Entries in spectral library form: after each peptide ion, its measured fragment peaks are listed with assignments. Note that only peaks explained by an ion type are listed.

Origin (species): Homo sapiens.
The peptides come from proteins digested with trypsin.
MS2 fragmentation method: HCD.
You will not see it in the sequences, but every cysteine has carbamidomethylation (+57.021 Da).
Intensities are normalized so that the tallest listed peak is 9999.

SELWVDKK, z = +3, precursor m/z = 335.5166
129.10, 7934 (y1-H2O)
129.59, 737 (y2-NH3²⁺)
130.09, 1575 (y1-NH3)
138.11, 158 (y2²⁺)
147.11, 2859 (y1)
159.09, 8900 (immonium W)
187.10, 138 (y3-NH3²⁺)
189.09, 9999 (a2)
199.07, 354 (b2-H2O)
215.14, 3298 (internal-EL-CO)
217.08, 4707 (b2)
225.12, 539 (internal-EL-H2O)
243.13, 381 (internal-EL)
244.13, 2995 (internal-DK)
245.15, 282 (y4²⁺)
257.20, 1755 (y2-H2O)
258.16, 1318 (internal-WV-CO)
258.18, 447 (y2-NH3)
272.17, 3610 (internal-LW-CO)
275.21, 9047 (y2)
286.15, 593 (internal-WV)
300.17, 3320 (internal-LW)
312.15, 158 (b3-H2O)
329.68, 1595 (y5-NH3²⁺)
338.19, 1014 (y5²⁺)
343.20, 691 (internal-VDK)
372.22, 851 (y3-H2O)
373.21, 397 (y3-NH3)
390.23, 5561 (y3)
394.73, 1876 (y6²⁺)
401.18, 934 (internal-WVD)
450.25, 1276 (y7-H2O²⁺)
471.29, 998 (y4-H2O)
489.30, 9936 (y4)
514.26, 356 (internal-LWVD)
516.24, 193 (b4)
529.28, 537 (internal-WVDK)
657.37, 506 (y5-H2O)
675.38, 8520 (y5)
Probability correct: 0.99

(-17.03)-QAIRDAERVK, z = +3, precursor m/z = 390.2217
101.11, 648 (immonium K)
102.06, 1965 (immonium E)
112.09, 1472 (immonium R-NH3)
129.10, 9999 (y1-H2O)
130.09, 7116 (y1-NH3)
147.11, 9993 (y1)
155.08, 2721 (a2)
183.08, 760 (b2)
226.63, 1096 (b4²⁺)
268.17, 1295 (a3)
284.15, 770 (b5²⁺)
384.22, 883 (prec-H2O³⁺)
402.28, 1029 (y3)
428.25, 1955 (y7-H2O²⁺)
428.74, 2761 (y7-NH3²⁺)
437.25, 4528 (y7²⁺)
452.27, 1673 (b4)
462.24, 5388 (b8²⁺)
485.28, 1044 (y8-NH3²⁺)
493.79, 1745 (y8²⁺)
511.78, 754 (b9²⁺)
513.32, 1360 (y4-H2O)
520.30, 762 (y9-H2O²⁺)
529.31, 816 (y9²⁺)
531.33, 2621 (y4)
567.29, 6202 (b5)
602.36, 996 (y5)
638.33, 972 (b6)
717.39, 798 (y6)
767.37, 728 (b7)
Probability correct: 0.99

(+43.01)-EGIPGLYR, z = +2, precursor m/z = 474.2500
70.07, 2123 (immonium P)
84.05, 461 (immonium E-H2O)
86.10, 9999 (immonium L/I)
102.06, 1487 (immonium E)
112.09, 370 (immonium R-NH3)
127.09, 132 (internal-PG-CO)
136.08, 713 (immonium Y)
145.06, 1225 (a1)
155.08, 848 (internal-PG)
158.09, 112 (y1-NH3)
173.06, 4361 (b1)
175.12, 1612 (y1)
212.07, 118 (b2-H2O)
230.08, 4971 (b2)
268.17, 1086 (internal-GIP)
303.17, 1381 (y5²⁺)
315.17, 960 (a3)
321.16, 466 (y2-NH3)
338.18, 352 (y2)
431.23, 190 (internal-PGLY)
451.26, 158 (y3)
508.29, 1030 (y4)
588.32, 687 (y5-NH3)
605.34, 8232 (y5)
775.44, 518 (y7)
Probability correct: 0.99

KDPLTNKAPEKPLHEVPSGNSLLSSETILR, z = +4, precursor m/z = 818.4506
173.13, 246 (internal-SL-CO)
175.12, 625 (y1)
199.18, 113 (internal-LL-CO)
201.12, 265 (internal-SL)
226.12, 303 (b2-H2O)
227.18, 127 (internal-LL)
244.13, 1077 (b2)
288.20, 614 (y2)
314.21, 112 (internal-SLL)
401.29, 458 (y3)
502.33, 1226 (y4)
631.38, 1100 (y5)
669.36, 106 (b6)
700.41, 106 (y6-H2O)
718.41, 3478 (y6)
737.40, 183 (y14²⁺)
769.42, 172 (y21³⁺)
787.43, 446 (y7-H2O)
805.44, 9999 (y7)
868.49, 209 (b8)
899.50, 124 (b16²⁺)
900.00, 162 (b16²⁺ isotope)
900.52, 294 (y8-H2O)
918.53, 6775 (y8)
1031.61, 782 (y9)
1118.64, 216 (y10)
1177.14, 108 (b22²⁺)
1473.79, 231 (y14)
Probability correct: 0.99